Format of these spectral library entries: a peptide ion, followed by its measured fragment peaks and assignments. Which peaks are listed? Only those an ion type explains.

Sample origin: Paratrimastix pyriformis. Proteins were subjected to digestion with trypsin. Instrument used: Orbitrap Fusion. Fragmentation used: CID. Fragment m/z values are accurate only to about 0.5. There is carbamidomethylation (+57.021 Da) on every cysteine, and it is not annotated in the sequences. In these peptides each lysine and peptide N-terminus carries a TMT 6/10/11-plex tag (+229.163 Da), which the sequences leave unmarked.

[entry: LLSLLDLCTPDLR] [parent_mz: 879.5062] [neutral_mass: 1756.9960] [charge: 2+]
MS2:
- 1471.0 ... 1000 (b11)
- 288.2 ... 451 (y2)
- 870.6 ... 417 (prec-18^2+)
- 769.5 ... 369 (b5)
- 1302.8 ... 325 (y11)
- 456.3 ... 317 (b2)
- 1416.0 ... 315 (y12)
- 543.5 ... 261 (b3)
- 857.5 ... 251 (y7-17)
- 1258.9 ... 249 (b9)
- 343.3 ... 221 (b1)
- 656.5 ... 210 (b4)
- 1102.6 ... 181 (y9)
- 997.6 ... 167 (b7)
- 989.4 ... 159 (y8)
- 874.4 ... 142 (y7)
- 1157.8 ... 118 (b8)
- 638.4 ... 110 (b4-18)
- 770.5 ... 100 (b5 13C)
- 761.4 ... 100 (y6)
- 1215.7 ... 95 (y10)
- 315.4 ... 87 (a1)
- 628.6 ... 83 (a4)
//
Confidence: 0.99

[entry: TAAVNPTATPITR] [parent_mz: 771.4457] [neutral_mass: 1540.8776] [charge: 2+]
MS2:
- 762.6 ... 1000 (prec-18^2+)
- 856.6 ... 905 (y8)
- 970.6 ... 856 (y9)
- 686.4 ... 754 (b5)
- 473.3 ... 668 (b3)
- 572.4 ... 584 (b4)
- 1069.6 ... 444 (y10)
- 1056.7 ... 430 (b9)
- 1211.8 ... 400 (y12)
- 1140.8 ... 322 (y11)
- 402.3 ... 293 (b2)
- 331.3 ... 211 (b1)
- 486.4 ... 203 (y4)
- 955.6 ... 179 (b8)
- 658.3 ... 145 (y6 or a5)
- 587.3 ... 141 (y5)
- 469.3 ... 137 (y4-17)
- 884.5 ... 104 (b7)
- 953.5 ... 104 (y9-17)
- 1367.8 ... 98 (b12)
- 687.4 ... 84 (b5 13C)
- 759.4 ... 79 (y7)
- 445.4 ... 76 (a3)
- 544.3 ... 68 (a4)
- 303.3 ... 64 (a1)
- 937.7 ... 61 (b8-18)
- 374.3 ... 61 (a2)
- 1212.9 ... 58 (y12 13C)
- 1070.7 ... 56 (y10 13C)
- 1038.6 ... 54 (b9-18)
- 384.2 ... 52 (b2-18)
- 838.4 ... 42 (y8-18)
- 259.3 ... 39 (y2-17)
//
Confidence: 0.99

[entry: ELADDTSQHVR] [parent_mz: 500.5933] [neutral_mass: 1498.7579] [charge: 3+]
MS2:
- 494.6 ... 1000 (prec-18^3+)
- 364.3 ... 973 (y6^2+)
- 773.3 ... 796 (b5)
- 421.9 ... 761 (y7^2+)
- 658.5 ... 731 (b4)
- 626.5 ... 578 (y5)
- 411.3 ... 496 (y3)
- 472.3 ... 387 (b2)
- 539.3 ... 363 (y4)
- 613.9 ... 349 (b9^2+)
- 543.4 ... 308 (b3)
- 313.8 ... 273 (y5^2+)
- 175.2 ... 260 (y1)
- 479.3 ... 241 (y8^2+)
- 412.8 ... 237 (y7-18^2+)
- 663.4 ... 236 (b10^2+)
- 470.3 ... 211 (y8-18^2+)
- 274.2 ... 200 (y2)
- 437.9 ... 132 (b6^2+)
- 825.4 ... 128 (y7-17)
- 774.4 ... 123 (b5 13C)
- 428.8 ... 121 (b6-18^2+)
- 874.6 ... 118 (b6)
- 727.5 ... 109 (y6)
- 540.3 ... 57 (y4 13C)
//
Confidence: 0.99